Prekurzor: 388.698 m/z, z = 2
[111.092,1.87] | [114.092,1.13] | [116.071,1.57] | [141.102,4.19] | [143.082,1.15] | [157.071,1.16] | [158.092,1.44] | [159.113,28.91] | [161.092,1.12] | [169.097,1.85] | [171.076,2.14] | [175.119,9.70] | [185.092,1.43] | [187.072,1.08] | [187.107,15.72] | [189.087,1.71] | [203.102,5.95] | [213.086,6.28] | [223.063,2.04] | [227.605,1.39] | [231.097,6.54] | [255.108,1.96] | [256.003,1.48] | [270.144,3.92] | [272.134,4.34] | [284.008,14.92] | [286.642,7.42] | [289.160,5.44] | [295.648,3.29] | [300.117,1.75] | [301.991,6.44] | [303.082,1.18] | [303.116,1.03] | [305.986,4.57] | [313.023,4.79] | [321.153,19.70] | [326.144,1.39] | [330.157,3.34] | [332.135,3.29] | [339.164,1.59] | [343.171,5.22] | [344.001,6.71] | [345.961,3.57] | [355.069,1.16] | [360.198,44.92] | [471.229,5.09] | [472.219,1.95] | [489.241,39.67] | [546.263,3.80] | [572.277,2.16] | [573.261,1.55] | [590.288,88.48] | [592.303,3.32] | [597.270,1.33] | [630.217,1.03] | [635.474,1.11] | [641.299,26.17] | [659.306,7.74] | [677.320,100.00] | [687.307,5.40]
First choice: VSTEANR, probability 0.99
Modified residues: none
Molecular formula: C30H53N11O13
Intensity explained: 75%
Cleavages seen: 6 of 6
Interpreted peaks:
mz,ion
175.119,y1+
289.160,y2+
360.198,y3+
489.241,y4+
590.288,y5+
295.648,y5++
677.320,y6+
339.164,y6++
187.107,b2+
158.092,y1-NH3+
272.134,y2-NH3+
343.171,y3-NH3+
471.229,y4-H2O+
472.219,y4-NH3+
572.277,y5-H2O+
573.261,y5-NH3+
286.642,y5-H2O++
659.306,y6-H2O+
330.157,y6-H2O++
169.097,b2-H2O+
270.144,b3-H2O+
159.113,a2+
161.092,int. ST-CO
171.076,int. ST-H2O
189.087,int. ST
203.102,int. TE-CO
213.086,int. TE-H2O
231.097,int. TE

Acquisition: The sample was sourced from Homo sapiens. Peptides were produced with trypsin as the protease. How were the ions fragmented? By HCD.